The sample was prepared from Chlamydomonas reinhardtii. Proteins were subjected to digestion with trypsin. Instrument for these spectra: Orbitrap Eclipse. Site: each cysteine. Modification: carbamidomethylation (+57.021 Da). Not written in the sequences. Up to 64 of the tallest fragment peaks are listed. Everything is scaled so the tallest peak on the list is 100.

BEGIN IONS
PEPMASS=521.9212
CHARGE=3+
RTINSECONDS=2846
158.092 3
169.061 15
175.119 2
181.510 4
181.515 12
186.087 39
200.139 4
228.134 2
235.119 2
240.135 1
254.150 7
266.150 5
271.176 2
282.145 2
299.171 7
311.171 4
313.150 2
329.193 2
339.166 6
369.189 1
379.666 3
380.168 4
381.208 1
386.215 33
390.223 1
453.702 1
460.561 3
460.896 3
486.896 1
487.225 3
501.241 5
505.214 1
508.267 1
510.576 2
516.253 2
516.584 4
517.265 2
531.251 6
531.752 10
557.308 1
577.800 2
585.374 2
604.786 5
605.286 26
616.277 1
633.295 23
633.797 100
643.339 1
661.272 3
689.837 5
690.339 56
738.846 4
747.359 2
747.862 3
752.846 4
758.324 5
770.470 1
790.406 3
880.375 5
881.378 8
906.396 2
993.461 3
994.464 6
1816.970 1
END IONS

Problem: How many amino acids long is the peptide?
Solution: Residues: 14.

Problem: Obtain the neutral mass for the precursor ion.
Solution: It comes to 1562.742 Da, via (m/z − 1.00728) × 3.

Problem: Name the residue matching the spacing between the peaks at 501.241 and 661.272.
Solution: Observed 160.031, residue mass 160.031, matched to cysteine (C) with carbamidomethylation.

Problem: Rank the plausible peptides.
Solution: ANLGFRFPCDGPGR, probability 99%

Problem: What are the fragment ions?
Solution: 158.092 [a2]; 169.061 [b2-NH3]; 175.119 [y1]; 186.087 [b2]; 271.176 [a3]; 282.145 [b3-NH3]; 299.171 [b3]; 329.193 [y3]; 339.166 [b4-NH3]; 369.189 [y4-NH3]; 379.666 [y7(2+)]; 386.215 [y4]; 501.241 [y5]; 508.267 [int. GFRF]; 531.251 [y9(2+)]; 604.786 [y10(2+)]; 633.295 [y11(2+)]; 661.272 [y6]; 689.837 [y12(2+)]; 758.324 [y7]

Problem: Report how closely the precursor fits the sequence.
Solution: Calculation gives m/z 521.9210, hence an error of +0.3 ppm.

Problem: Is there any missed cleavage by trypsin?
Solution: The missed-cleavage count is 1, with no cut after R6.